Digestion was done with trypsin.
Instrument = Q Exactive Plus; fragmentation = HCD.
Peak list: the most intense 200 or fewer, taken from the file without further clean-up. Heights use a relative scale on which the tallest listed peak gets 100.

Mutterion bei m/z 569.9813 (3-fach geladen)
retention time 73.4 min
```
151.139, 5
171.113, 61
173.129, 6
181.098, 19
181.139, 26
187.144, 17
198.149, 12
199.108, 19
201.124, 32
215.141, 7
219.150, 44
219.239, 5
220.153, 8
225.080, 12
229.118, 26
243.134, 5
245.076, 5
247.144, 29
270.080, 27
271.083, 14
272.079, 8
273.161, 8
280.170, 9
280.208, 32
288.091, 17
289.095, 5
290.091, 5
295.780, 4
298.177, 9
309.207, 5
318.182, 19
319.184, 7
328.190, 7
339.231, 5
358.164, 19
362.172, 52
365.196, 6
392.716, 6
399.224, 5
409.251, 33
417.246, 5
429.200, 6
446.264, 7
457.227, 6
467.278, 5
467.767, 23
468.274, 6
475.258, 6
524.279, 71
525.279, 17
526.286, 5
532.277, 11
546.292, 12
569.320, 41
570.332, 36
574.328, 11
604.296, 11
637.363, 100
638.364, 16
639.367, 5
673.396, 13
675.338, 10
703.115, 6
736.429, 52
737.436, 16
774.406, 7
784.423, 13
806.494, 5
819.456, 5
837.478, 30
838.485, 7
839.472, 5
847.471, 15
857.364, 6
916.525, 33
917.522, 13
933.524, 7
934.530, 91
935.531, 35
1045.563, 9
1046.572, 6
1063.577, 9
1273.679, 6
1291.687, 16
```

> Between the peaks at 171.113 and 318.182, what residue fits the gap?
With a residue mass of 147.068, phenylalanine (F) matches the gap of 147.069.

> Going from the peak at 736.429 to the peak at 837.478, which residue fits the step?
Here the gap is 101.049, a match for threonine (T) with its residue mass of 101.048.

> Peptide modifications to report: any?
Yes, list a heavy SILAC label on R15.

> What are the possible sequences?
* AVFVDLEPTVIDEVR[Label:13C(6)] (prob. 99%)

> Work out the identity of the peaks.
171.113: b2
173.129: internal-TV-CO
181.098: internal-PT-H2O
181.139: y1
199.108: internal-PT
201.124: internal-TV
215.141: internal-LE-CO
219.150: internal-VF-CO
220.153: internal-VF-CO M+1
229.118: internal-DL
243.134: internal-LE
245.076: internal-DE
247.144: internal-VF
280.208: y2
298.177: internal-PTV
318.182: b3
319.184: b3 M+1
328.190: internal-VDL
358.164: internal-DLE
362.172: internal-FVD
409.251: y3
457.227: internal-VDLE
467.767: y8++
468.274: y8++ M+1
475.258: internal-FVDL
524.279: y4
525.279: y4 M+1
526.286: internal-PTVID
532.277: b5
637.363: y5
638.364: y5 M+1
639.367: y5 M+2
736.429: y6
737.436: y6 M+1
774.406: b7
837.478: y7
838.485: y7 M+1
916.525: y8-H2O
917.522: y8-H2O M+1
934.530: y8
935.531: y8 M+1
1045.563: y9-H2O
1046.572: y9-H2O M+1
1063.577: y9
1273.679: y11-H2O
1291.687: y11

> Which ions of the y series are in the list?
y1, y2, y3, y4, y5, y6, y7, y8, y9 and y11.

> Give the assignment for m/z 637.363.
The peak at m/z 637.363 belongs to y5, i.e. the last 5 residues (IDEVR), charge 1+.

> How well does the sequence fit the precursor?
Calc. m/z 569.9802, error +2.0 ppm.

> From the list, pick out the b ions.
b2, b3, b5 and b7.